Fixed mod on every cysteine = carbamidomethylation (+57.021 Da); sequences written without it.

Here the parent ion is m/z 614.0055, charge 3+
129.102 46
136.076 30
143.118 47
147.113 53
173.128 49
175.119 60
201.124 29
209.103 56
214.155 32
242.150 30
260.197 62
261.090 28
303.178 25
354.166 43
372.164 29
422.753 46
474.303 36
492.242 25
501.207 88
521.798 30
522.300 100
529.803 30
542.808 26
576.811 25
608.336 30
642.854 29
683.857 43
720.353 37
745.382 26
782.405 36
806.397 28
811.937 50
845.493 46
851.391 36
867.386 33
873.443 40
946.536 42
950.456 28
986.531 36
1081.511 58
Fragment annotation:
175.119  y1 +R
474.303  y4 +VVT
422.753  y7++ +RVD
529.803  y9++ +VD
642.854  y11++ +PE
201.124  b2 +SL
782.405  b7
576.811  b10++ +VDR
683.857  b12++ +VD
811.937  y14-NH3++
173.128  a2
608.336  precursor-NH3+++
Possible sequences:
* SLAQRPEVDRVDVVTR [probable, 90%]
PTMs: none
Elemental formula: C77H134N26O26
Monoisotopic mass: 1838.9963 Da
Precursor mass error: -0.9 ppm
Share of listed intensity explained: 28%
Cleavages seen: 7 of 15

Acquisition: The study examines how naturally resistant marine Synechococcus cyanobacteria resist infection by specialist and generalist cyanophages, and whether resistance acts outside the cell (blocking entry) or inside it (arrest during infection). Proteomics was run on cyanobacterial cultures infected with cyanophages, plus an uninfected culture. Recorded for this sample: organism: Synechococcus; treatment: uninfected. The proteins underwent trypsin digestion. Data were collected with HCD fragmentation on Q Exactive.